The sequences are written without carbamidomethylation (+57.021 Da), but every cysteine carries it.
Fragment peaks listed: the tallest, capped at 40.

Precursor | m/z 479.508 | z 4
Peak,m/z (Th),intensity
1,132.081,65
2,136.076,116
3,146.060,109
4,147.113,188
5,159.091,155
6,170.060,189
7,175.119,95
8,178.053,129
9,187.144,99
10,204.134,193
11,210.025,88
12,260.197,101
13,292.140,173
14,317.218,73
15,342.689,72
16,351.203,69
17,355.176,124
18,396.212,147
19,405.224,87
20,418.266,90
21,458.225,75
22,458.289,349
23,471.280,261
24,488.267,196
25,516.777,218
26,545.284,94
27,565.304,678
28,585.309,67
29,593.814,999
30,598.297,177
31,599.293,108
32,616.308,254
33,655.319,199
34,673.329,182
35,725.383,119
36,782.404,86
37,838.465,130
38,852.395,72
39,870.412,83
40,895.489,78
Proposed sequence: no reliable match
Precursor neutral mass: 1914.003 Da

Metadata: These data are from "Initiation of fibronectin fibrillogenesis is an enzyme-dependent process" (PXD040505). Sampled organism(s): Homo sapiens. Digestion: trypsin. Precursors were fragmented using HCD.